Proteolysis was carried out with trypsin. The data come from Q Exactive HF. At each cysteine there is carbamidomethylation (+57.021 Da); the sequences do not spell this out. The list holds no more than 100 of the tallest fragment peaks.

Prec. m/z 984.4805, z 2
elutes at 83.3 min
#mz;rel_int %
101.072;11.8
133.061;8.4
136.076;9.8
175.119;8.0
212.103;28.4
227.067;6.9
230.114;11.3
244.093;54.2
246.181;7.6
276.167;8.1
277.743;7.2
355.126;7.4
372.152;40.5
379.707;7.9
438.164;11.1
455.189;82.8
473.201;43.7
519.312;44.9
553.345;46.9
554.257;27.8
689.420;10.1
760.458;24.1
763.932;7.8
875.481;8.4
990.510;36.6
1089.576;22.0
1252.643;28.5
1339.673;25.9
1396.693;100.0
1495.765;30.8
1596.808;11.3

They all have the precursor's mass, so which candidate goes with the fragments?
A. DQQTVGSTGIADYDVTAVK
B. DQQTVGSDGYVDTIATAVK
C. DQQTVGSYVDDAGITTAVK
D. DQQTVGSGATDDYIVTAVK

Pick C, DQQTVGSYVDDAGITTAVK.

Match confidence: 99%
Explained peaks:
246.181,y2
519.312,y5
689.420,y7
760.458,y8
875.481,y9
990.510,y10
1089.576,y11
1252.643,y12
1339.673,y13
1396.693,y14
1495.765,y15
1596.808,y16
244.093,b2
372.152,b3
473.201,b4
227.067,b2-NH3
355.126,b3-NH3
455.189,b4-H2O
554.257,b5-H2O
212.103,int. QT-H2O
230.114,int. QT
101.072,imm(Q)
136.076,imm(Y)